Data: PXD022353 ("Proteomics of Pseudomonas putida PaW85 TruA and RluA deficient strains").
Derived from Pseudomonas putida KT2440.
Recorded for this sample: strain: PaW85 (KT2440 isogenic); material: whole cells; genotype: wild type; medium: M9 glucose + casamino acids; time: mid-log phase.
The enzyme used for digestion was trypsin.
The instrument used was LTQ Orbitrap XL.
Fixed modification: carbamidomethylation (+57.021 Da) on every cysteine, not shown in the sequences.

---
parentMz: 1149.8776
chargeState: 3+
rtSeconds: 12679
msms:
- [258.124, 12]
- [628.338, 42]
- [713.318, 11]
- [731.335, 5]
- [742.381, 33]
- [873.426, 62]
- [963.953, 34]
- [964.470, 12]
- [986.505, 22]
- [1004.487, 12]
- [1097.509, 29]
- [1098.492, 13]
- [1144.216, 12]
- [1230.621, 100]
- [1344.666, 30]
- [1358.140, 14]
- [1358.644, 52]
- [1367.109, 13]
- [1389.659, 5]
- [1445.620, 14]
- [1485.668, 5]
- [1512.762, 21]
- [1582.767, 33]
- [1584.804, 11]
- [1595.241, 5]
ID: AWTGTDTPDYKADVPPEAGMNPFIMNPEGVAR - 90%
PTMs: none
Elemental formula: C152H227N39O49S2
Calculated mass: 3446.5911 Da
Precursor mass error: +5.8 ppm
Matched intensity: 65%
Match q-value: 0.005
Organism: Pseudomonas putida
Residues whose order the peaks leave open: A1-W2, T3-T7, P8-V14, P15-M20, P22-F23, P27-R32
Assignments: [(628.338, "y6"), (742.381, "y7"), (873.426, "y8"), (986.505, "y9"), (1230.621, "y11"), (1344.666, "y12"), (963.953, "y18(2+)"), (1358.140, "y25(2+)"), (258.124, "b2"), (1004.487, "y19-H2O(2+)"), (1097.509, "y21-H2O(2+)")]